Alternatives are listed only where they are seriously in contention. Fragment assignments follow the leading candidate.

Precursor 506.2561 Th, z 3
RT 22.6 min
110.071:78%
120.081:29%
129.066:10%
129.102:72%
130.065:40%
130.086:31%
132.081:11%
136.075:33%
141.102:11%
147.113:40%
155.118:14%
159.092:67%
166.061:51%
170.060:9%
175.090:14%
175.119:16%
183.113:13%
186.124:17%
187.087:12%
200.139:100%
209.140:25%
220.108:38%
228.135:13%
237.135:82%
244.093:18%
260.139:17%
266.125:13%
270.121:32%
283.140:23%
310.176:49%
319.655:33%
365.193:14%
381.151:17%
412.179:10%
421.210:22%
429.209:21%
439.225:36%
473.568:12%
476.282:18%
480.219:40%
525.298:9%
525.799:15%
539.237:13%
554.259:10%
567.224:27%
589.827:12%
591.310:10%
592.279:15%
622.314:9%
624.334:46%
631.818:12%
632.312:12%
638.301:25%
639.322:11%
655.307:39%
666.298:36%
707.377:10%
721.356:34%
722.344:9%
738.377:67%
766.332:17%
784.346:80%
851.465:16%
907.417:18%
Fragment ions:
m/z 147.11: y1 +K
m/z 310.18: y2 +Y
m/z 624.33: y5 +GKE
m/z 738.38: y6 +N
m/z 851.47: y7 +L
m/z 237.14: b2 +VH
m/z 365.19: b3 +Q
m/z 480.22: b4 +D
m/z 666.30: b5 +W
m/z 129.10: y1-H2O
m/z 130.09: y1-NH3
m/z 421.21: y3-H2O
m/z 721.36: y6-NH3
m/z 631.82: y10-H2O^2+
m/z 209.14: a2
m/z 638.30: a5
m/z 186.12: int GK
m/z 200.14: int LN-CO
m/z 228.14: int LN
m/z 244.09: int QD
m/z 266.13: int HQ
m/z 381.15: int HQD
m/z 429.21: int NGKE
m/z 110.07: immonium H
m/z 136.08: immonium Y
m/z 159.09: immonium W
Best match: VHQDWLNGKEYK - firm, 99%
Monoisotopic mass: 1515.7470 Da
Matched intensity: 56%
Protein match: Immunoglobulin heavy constant gamma 2 (IGHG2, P01859)
Position in protein: 188-199
Species: Homo sapiens
Precursor neutral mass: 1515.746 Da
Termini: one end was not made by the enzyme
Order not shown by the fragments: V1-H2, G8-E10

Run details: Sample from Homo sapiens. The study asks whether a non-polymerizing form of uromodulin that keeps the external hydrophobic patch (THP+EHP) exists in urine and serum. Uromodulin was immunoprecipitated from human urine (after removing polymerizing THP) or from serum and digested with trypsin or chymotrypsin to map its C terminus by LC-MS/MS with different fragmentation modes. Conditions of this sample: material: urine; method: Orbitrap Exploris 480, FAIMS 3 compensation voltages, 180 min gradient. Digest: trypsin. Fragmentation: HCD.